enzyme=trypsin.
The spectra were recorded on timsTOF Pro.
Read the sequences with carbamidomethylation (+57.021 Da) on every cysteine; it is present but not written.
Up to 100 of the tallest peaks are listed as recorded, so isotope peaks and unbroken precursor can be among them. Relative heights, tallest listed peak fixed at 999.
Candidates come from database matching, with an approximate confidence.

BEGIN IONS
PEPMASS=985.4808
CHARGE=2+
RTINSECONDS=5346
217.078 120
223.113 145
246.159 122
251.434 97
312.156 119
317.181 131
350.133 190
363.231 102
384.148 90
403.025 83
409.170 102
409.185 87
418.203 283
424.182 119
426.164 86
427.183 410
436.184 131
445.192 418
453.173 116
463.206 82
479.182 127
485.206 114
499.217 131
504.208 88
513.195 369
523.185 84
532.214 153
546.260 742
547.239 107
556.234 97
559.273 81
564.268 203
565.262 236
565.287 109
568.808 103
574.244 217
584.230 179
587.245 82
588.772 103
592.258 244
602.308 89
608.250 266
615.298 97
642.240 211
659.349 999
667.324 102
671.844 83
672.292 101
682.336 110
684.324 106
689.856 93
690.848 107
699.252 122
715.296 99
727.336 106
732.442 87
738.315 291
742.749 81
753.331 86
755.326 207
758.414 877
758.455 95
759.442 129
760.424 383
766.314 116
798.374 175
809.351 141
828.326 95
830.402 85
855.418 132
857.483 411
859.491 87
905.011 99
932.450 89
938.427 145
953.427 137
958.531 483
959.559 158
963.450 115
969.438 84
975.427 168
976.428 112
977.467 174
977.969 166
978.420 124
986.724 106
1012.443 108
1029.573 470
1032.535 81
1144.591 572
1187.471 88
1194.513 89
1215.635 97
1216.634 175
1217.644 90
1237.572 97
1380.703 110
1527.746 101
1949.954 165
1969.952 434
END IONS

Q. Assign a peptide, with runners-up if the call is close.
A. EISDFYADATVVLQNER, almost certain

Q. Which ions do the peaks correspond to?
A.
- y3, 418.203
- y4, 546.260
- y5, 659.349
- y6, 758.414
- y7, 857.483
- y8, 958.531
- y9, 1029.573
- y10, 1144.591
- y11, 1215.635
- y12++, 689.856
- b4, 445.192
- b5, 592.258
- b6, 755.326
- b9, 1012.443
- y15-H2O++, 855.418
- b3-H2O, 312.156
- b4-H2O, 427.183
- b5-H2O, 574.244
- b11-H2O, 1194.513
- a5, 564.268
- precursor, 1969.952
- internal-SDF, 350.133
- internal-DFY, 426.164
- internal-SDFY, 513.195